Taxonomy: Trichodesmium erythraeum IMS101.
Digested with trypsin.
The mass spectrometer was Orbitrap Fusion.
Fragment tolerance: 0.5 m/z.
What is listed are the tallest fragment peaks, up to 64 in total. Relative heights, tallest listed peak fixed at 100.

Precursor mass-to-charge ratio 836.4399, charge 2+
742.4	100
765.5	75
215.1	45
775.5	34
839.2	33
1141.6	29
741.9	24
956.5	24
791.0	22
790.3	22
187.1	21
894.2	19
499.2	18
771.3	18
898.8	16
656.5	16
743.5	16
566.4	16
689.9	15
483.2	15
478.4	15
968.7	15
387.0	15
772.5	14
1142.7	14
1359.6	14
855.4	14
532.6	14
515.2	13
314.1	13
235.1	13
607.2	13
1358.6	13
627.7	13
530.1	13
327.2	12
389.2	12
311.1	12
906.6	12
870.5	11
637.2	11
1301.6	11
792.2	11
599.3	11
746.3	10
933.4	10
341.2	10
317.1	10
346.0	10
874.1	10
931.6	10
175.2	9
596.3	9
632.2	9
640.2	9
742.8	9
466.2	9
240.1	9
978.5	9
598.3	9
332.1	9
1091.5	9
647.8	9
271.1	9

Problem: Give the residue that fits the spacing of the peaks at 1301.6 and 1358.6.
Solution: Between the peaks lies a gap of 57.0, matching glycine (G), for which the residue mass is 57.0.

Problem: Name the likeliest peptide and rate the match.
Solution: TLVGC(+57.02)GQTLPEQQIK (99%)

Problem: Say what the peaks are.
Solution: 742.4 y6, 215.1 b2, 1141.6 y10, 956.5 y8, 187.1 a2, 499.2 y4-NH3, 1142.7 y10 isotope, 855.4 y7, 314.1 b3, 1358.6 y12, 1301.6 y11

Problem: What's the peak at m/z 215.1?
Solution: The identity of the m/z 215.1 peak is b2: the first 2 residues (TL), charge 1+.

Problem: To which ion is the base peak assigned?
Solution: m/z 742.4 is assigned as y6, that is, the last 6 residues (PEQQIK), charge 1+.

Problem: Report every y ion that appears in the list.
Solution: y6, y7, y8, y10, y11 and y12.

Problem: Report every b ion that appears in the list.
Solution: b2 and b3.